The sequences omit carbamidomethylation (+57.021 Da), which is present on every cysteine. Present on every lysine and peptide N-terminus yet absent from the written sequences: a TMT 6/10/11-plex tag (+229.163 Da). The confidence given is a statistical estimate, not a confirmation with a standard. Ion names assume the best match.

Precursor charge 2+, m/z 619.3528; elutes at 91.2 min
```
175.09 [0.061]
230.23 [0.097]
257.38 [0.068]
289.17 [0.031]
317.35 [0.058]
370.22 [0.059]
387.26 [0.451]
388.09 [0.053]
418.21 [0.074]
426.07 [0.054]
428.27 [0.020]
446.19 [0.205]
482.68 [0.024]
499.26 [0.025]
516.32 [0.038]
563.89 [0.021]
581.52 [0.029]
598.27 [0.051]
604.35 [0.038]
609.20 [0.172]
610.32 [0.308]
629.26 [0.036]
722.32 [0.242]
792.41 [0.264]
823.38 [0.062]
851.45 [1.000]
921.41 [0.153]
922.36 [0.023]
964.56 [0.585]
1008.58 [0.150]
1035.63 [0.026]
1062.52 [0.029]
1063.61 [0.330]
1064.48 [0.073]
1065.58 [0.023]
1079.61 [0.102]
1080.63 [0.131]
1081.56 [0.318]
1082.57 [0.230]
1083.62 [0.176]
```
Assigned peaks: 175.09 y1 +R | 387.26 y3 +LV | 516.32 y4 +E | 629.26 y5 +I | 792.41 y6 +Y | 921.41 y7 +E | 317.35 b1 +S | 446.19 b2 +E | 609.20 b3 +Y | 722.32 b4 +I | 851.45 b5 +E | 964.56 b6 +L | 1063.61 b7 +V | 370.22 y3-NH3 | 499.26 y4-NH3 | 428.27 b2-H2O | 289.17 a1 | 418.21 a2 | 823.38 a5 | 1035.63 a7 | 610.32 precursor-H2O 2+ | 388.09 y3 isotope | 922.36 y7 isotope | 1064.48 b7 isotope
Peptide matches:
  SEYIELVR (confidence 0.99)
Formula: C53[13C]4H93N12[15N]O17
Error: -0.5 ppm
Cleavages seen: 7 of 7
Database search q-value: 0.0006
From protein: EIF5-mimic protein (PAPYR_8504, A0ABQ8UFZ7)
Protein's organism: Paratrimastix pyriformis
Precursor neutral mass: 1236.691 Da
Order taken from the database: none

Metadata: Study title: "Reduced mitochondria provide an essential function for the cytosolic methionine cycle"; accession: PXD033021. organism=Paratrimastix pyriformis. The sample: material: cells; tmt channels: differential centrifugation subcellular fractions (LOPIT). Protease: trypsin. Instrument used: Orbitrap Fusion. Fragmentation used: CID. Fragment m/z values are accurate only to about 0.5.